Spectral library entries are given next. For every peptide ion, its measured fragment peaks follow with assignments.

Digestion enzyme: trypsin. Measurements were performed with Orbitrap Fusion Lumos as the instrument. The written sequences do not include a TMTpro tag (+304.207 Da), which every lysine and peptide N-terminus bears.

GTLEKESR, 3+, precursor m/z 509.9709
175.118   12 "y1+"
226.826   18
230.170   13
262.151   30 "y2+"
305.215   5 "intact tag"
388.289   4
412.251   6 "y4++"
451.318   5
463.283   9 "b2+"
477.748   14
477.800   30
548.372   4 "a3+"
569.359   9 "b5++"
576.368   6 "b3+"
633.881   20 "b6++"
649.871   12
678.380   14
683.887   31
685.890   23
686.392   24
686.892   100
700.892   4
701.393   7
705.410   7 "b4+"
793.459   4
797.467   5
799.475   4
800.479   5
1112.637   5
1143.614   4
1188.607   4
1199.634   8
1201.641   9
1205.625   19
1213.645   15
1216.663   8
1217.657   62
1219.660   46
1245.648   16
1247.655   11
Est. probability: 99%

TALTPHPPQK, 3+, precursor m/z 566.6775
110.071   9 "Imm-H"
207.124   14 "internal PH-CO"
226.118   6 "internal PQ"
226.814   8
226.830   7
230.170   17
235.118   9 "internal PH"
305.214   13 "intact tag"
330.205   7 "y3-NH3++"
337.213   11
338.719   60 "y3++"
341.181   6
386.744   5
387.246   100 "y4++"
388.289   7
406.263   10 "b1+"
449.277   5
451.320   42 "y1+"
463.278   14 "b6++"
477.299   25 "b2+"
521.310   6
522.357   6
579.378   20 "y2+"
590.383   41 "b3+"
617.363   8
618.365   17
647.399   14
673.421   33 "b4-H2O+"
676.431   55 "y3+"
681.389   7
691.430   82 "b4+"
771.463   6
771.951   12
772.454   13
773.483   61 "y4+"
897.546   12 "a6+"
902.538   8
925.542   22 "b6+"
974.576   39
975.580   52
Est. probability: 99%

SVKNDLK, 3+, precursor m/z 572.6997
226.827   10
230.170   9
233.186   3
305.215   4 "intact tag"
392.248   6 "b1+"
451.321   8 "y1+"
462.316   3 "b3++"
491.315   3 "b2+"
519.335   3 "b4++"
564.405   16 "y2+"
576.848   15 "b5++"
613.393   4 "y5++"
633.390   3 "b6++"
679.431   3 "y3+"
706.443   6
743.962   6
772.478   7
777.983   50
780.984   32
781.485   100
793.474   5 "y4+"
991.557   5
997.568   3
998.567   8
1071.657   3
1111.650   3
1129.662   2
1152.687   3 "b5+"
1250.739   2
1257.759   3
1322.784   4
1332.802   7
1376.804   7
1389.823   8
1393.816   24
1404.820   2
1405.844   15
1407.844   49
1421.804   3
1435.841   5
Est. probability: 99%

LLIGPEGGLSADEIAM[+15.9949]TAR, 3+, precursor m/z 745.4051
175.119   22 "y1+"
226.819   76
230.170   9
284.124   23 "internal GPE"
305.214   10 "intact tag"
341.145   10 "internal GPEG"
406.261   11
418.299   24 "b1+"
451.322   28
492.806   11
501.276   13 "y5-CH4SO+"
519.348   13
531.383   48 "b2+"
565.276   15 "y5+"
614.361   9 "y6-CH4SO+"
644.467   67 "b3+"
678.364   16 "y6+"
701.489   60 "b4+"
715.450   17
716.453   18
743.370   100
747.455   51
807.403   14 "y7+"
858.421   18
910.524   21
922.430   17 "y8+"
929.468   20 "y9-CH4SO+"
993.470   14 "y9+"
1016.508   28 "y10-CH4SO+"
1041.631   31 "b8+"
1073.582   13
1080.495   24 "y10+"
1155.730   11
1243.628   10 "y13-CH4SO+"
1311.667   12
1315.698   9
1328.687   85
1332.696   51
1334.706   50
1357.693   9
Est. probability: 99%

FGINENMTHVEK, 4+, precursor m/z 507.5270
110.071   9 "Imm-H"
120.081   7 "Imm-F"
209.140   3 "internal HV-CO"
212.648   3
226.083   3 "internal NE-H2O"
226.813   7
226.829   14
230.170   4
237.135   3 "internal HV"
239.113   5 "internal TH"
244.092   6 "internal NE"
305.214   11 "intact tag"
338.182   2 "internal THV"
370.154   3 "internal MTH"
388.288   4
408.749   14 "y4++"
419.257   3
424.288   8 "a1+"
450.268   3 "y5-H2O++"
451.319   18 "y1+"
452.283   28 "b1+"
459.272   7 "y5++"
509.304   100 "b2+"
524.792   5 "y6++"
580.362   40 "y2+"
581.813   7 "y7++"
594.394   11 "a3+"
622.388   18 "b3+"
637.328   4 "y8-H2O++"
646.335   4 "y8++"
651.325   3
679.431   29 "y3+"
694.841   5 "y9-NH3++"
703.356   5 "y9++"
708.843   2
710.258   2
727.283   2
736.430   8 "b4+"
816.490   9 "y4+"
917.540   3 "y5+"
Est. probability: 99%